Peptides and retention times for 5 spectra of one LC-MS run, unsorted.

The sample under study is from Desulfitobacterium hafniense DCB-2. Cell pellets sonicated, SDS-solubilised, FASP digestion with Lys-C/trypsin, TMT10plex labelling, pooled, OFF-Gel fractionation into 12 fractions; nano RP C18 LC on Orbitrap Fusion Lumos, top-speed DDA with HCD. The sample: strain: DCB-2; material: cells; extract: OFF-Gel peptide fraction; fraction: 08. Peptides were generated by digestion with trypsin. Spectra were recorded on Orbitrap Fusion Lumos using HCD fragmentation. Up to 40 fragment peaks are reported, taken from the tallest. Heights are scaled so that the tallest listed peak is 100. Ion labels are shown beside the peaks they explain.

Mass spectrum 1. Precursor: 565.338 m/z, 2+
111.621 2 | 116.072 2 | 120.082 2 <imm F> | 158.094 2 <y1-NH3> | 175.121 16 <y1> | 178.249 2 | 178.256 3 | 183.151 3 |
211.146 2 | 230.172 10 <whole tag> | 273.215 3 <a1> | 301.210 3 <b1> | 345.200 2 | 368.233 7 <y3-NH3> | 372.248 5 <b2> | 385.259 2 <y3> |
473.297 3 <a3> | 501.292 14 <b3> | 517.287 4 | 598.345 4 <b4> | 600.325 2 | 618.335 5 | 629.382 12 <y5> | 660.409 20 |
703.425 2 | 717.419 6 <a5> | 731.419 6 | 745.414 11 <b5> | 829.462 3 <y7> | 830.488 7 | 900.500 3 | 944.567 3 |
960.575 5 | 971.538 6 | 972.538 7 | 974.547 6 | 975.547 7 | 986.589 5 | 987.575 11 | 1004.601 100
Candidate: (+229.16)-AAEPFPLR
Estimated confidence: 99%
Recorded at 80.4 min

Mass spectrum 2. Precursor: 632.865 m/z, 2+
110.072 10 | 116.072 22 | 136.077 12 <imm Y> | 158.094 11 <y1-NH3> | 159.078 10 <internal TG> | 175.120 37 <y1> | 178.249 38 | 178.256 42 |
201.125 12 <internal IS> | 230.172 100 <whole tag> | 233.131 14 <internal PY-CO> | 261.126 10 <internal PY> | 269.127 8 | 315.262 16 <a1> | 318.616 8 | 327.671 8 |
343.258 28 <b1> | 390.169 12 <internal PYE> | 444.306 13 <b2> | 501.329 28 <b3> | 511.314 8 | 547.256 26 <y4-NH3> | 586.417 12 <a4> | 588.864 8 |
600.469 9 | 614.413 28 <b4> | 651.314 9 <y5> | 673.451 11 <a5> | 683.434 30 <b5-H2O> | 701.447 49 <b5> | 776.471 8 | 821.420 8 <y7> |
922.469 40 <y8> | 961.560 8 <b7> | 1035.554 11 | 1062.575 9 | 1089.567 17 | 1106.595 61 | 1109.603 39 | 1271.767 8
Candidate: (+229.16)-LTGISPYER
Estimated confidence: 99%
Recorded at 78.0 min

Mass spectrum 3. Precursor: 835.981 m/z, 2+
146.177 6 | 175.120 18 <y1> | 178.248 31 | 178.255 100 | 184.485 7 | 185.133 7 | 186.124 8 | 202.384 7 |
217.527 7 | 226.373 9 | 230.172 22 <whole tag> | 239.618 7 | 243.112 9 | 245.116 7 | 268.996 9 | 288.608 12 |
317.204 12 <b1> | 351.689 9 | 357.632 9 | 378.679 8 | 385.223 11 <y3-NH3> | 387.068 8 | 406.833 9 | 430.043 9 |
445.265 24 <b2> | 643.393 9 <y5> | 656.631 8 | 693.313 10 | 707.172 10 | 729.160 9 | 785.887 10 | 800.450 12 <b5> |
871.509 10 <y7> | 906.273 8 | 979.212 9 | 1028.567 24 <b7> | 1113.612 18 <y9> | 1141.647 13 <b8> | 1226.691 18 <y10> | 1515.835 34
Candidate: (+229.16)-SQLNQVELQNLR
Estimated confidence: 99%
Recorded at 80.5 min

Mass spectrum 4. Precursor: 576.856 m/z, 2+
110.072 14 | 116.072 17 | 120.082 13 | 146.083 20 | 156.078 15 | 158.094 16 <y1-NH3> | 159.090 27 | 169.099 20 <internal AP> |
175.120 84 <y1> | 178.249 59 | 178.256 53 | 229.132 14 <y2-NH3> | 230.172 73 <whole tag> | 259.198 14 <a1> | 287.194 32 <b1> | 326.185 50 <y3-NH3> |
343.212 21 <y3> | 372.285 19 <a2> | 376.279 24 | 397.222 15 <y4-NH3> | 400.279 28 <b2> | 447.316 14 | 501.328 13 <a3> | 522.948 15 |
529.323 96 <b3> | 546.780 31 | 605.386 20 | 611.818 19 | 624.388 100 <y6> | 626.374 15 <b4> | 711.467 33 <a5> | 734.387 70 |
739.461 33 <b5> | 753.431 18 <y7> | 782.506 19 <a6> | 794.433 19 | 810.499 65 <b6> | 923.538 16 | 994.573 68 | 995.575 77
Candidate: (+229.16)-GIEPLAPAR
Estimated confidence: 99%
Recorded at 73.4 min

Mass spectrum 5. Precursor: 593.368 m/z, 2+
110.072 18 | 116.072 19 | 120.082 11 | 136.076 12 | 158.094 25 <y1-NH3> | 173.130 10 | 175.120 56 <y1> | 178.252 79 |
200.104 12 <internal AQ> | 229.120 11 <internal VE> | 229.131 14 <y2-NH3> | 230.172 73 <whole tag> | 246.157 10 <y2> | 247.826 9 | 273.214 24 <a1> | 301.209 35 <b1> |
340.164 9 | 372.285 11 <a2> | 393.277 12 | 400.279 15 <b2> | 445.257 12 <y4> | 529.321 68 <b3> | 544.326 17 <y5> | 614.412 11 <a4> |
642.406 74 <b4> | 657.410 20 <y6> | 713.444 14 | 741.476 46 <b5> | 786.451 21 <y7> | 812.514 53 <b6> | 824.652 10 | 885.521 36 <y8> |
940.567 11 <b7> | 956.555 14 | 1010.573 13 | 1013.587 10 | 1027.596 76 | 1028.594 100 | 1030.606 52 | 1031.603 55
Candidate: (+229.16)-AVELVAQAR
Estimated confidence: 99%
Recorded at 74.0 min